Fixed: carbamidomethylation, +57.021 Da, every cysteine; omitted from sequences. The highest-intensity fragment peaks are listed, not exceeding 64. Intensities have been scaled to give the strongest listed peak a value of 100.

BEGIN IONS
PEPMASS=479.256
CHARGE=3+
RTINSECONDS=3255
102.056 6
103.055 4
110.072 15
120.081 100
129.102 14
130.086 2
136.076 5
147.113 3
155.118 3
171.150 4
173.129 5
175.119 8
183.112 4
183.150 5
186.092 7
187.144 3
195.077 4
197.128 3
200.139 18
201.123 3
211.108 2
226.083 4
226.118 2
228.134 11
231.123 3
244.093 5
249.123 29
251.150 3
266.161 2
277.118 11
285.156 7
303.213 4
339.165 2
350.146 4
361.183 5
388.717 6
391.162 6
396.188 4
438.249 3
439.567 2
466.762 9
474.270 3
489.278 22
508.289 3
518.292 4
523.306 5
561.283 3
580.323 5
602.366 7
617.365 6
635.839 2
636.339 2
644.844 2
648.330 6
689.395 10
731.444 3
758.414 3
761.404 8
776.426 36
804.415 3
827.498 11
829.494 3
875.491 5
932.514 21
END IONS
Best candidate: FENLGVSSLGERK [very high, 99%]
Calculated monoisotopic mass: 1434.7467 Da; Explained intensity: 72%; Cleavages seen: 11 of 12; Protein's organism: Homo sapiens; Precursor neutral mass: 1434.746 Da; Stretches of unproven order: G10-E11
What each peak is:
147.113,y1 +K
303.213,y2 +R
489.278,y4 +GE
602.366,y5 +L
689.395,y6 +S
776.426,y7 +S
388.717,y7²⁺
875.491,y8 +V
438.249,y8²⁺
932.514,y9 +G
466.762,y9²⁺
523.306,y10²⁺ +L
580.323,y11²⁺ +N
644.844,y12²⁺ +E
277.118,b2 +FE
391.162,b3 +N
129.102,y1-H2O
130.086,y1-NH3
758.414,y7-H2O
635.839,y12-H2O²⁺
636.339,y12-NH3²⁺
249.123,a2
173.129,int(SL-CO)
183.112,int(SL-H2O)
200.139,int(NL-CO)
201.123,int(SL)
226.083,int(EN-H2O)
228.134,int(NL)
244.093,int(EN)
285.156,int(NLG)
102.056,imm. E
120.081,imm. F

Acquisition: Sample origin: Homo sapiens. Experimental condition: material: peripheral blood mononuclear cells; treatment: inflammatory stimulation plus dexamethasone; extract: cytoplasmic proteins. Proteins were digested with trypsin. The technique used to fragment the peptides was HCD.